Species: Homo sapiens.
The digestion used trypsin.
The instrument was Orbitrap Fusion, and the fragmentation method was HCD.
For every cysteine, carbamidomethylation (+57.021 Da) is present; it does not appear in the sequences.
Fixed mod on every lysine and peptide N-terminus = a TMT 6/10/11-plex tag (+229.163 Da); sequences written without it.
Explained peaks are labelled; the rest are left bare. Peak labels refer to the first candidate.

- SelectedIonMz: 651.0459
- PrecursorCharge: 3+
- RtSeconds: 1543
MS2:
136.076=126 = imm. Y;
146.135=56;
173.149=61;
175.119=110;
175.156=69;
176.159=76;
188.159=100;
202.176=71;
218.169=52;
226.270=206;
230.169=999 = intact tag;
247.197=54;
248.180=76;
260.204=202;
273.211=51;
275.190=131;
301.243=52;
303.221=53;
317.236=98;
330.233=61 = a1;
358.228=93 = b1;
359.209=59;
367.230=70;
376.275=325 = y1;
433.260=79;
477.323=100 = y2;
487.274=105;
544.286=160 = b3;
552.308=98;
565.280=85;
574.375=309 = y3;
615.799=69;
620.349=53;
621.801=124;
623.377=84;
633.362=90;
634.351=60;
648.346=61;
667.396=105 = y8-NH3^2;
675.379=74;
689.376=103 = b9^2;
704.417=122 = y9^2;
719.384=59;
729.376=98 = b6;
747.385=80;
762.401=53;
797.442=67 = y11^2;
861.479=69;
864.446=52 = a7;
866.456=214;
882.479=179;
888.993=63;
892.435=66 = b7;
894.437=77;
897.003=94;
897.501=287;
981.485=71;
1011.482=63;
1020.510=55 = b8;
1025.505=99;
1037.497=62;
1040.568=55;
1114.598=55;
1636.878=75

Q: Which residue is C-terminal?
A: K = lysine.

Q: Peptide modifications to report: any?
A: Yes, the peptide has deamidation on N3.

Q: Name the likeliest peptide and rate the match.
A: QAN[+0.9840]GGAYQKPTK, probability 98%

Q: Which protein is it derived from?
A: Syndecan-1 (SDC1, P18827), residues 293 to 304.

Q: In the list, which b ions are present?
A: b1, b3, b6, b7, b8 and b9.

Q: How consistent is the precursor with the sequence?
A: The error is +0.8 ppm, given a calculated m/z of 651.0454.